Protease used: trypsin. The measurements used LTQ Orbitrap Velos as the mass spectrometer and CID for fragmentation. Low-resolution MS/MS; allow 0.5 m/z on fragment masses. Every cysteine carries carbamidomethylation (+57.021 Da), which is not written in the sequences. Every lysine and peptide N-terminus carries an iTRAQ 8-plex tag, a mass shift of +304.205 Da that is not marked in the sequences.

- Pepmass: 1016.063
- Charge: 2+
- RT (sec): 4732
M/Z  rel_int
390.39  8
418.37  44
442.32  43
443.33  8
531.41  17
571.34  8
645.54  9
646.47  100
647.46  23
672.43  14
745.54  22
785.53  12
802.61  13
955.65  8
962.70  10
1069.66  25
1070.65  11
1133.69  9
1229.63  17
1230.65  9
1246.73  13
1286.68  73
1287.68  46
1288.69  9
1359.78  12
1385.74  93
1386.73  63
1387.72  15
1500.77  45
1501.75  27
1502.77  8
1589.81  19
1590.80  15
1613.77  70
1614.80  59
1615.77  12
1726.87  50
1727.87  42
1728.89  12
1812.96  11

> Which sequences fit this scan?
1. ILDVGCGGGLLTEPLGR, very strong, 99%

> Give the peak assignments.
646.47  b_3
1385.74  y_14
1286.68  y_13
1613.77  y_16
1386.73  y_14 isotope
1614.80  y_16 isotope
1287.68  y_13 isotope
1500.77  y_15
418.37  b_1
442.32  y_4
1501.75  y_15 isotope
1069.66  y_11
647.46  b_3 isotope
745.54  b_4
1589.81  b_13
531.41  b_2
1229.63  y_12
1590.80  b_13 isotope
672.43  y_6
1246.73  b_10
802.61  b_5
1359.78  b_11
785.53  y_7
1070.65  y_11 isotope
962.70  b_6
1230.65  y_12 isotope
1133.69  b_9
390.39  a_1
443.33  y_4 isotope
955.65  y_9
571.34  y_5

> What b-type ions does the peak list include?
b1, b2, b3, b4, b5, b6, b9, b10, b11 and b13.

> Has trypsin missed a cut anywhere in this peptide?
No missed sites.

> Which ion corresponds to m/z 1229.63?
Peak at m/z 1229.63, assigned y_12: the last 12 residues (CGGGLLTEPLGR), charge 1+.

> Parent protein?
Ubiquinone biosynthesis O-methyltransferase, mitochondrial (Coq3, Q63159, Rattus norvegicus), residues 150 to 166.